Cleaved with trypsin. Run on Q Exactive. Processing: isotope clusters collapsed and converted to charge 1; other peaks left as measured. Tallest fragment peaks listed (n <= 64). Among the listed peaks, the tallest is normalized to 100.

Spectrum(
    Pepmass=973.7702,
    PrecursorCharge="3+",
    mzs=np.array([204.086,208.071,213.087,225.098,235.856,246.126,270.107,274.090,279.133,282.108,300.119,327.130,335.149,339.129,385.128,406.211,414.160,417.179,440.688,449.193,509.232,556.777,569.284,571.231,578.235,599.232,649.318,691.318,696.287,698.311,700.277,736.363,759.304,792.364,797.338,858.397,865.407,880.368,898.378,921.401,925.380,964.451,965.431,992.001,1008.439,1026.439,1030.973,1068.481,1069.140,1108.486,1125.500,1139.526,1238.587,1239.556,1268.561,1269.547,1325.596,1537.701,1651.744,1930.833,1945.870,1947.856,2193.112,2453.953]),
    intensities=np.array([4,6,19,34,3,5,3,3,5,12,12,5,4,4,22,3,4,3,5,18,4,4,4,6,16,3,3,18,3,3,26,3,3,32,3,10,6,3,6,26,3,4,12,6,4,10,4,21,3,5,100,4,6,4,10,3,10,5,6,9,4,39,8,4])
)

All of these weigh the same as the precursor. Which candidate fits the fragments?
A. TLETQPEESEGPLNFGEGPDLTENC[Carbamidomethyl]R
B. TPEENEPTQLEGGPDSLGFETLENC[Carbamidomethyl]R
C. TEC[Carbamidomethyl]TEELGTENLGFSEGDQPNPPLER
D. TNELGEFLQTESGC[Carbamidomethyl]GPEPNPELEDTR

Result: B, TPEENEPTQLEGGPDSLGFETLENC[Carbamidomethyl]R. Matched b and y ions per candidate: 6 for A, 20 for B, 0 for C and 1 for D.

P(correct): 99%
Fragment ions:
- 335.149: y2
- 449.193: y3
- 225.098: y3 2+
- 578.235: y4
- 691.318: y5
- 792.364: y6
- 921.401: y7
- 1068.481: y8
- 1125.500: y9
- 1238.587: y10
- 1537.701: y13
- 1651.744: y15
- 571.231: b5
- 700.277: b6
- 797.338: b7
- 898.378: b8
- 1026.439: b9
- 1139.526: b10
- 1268.561: b11
- 1325.596: b12
- 1108.486: y9-NH3
- 880.368: b8-H2O
- 1008.439: b9-H2O
- 213.087: int. PD
- 270.107: int. GPD
- 282.108: int. PDS-H2O
- 300.119: int. PDS
- 327.130: int. GGPD
- 599.232: int. PEENE
- 696.287: int. PEENEP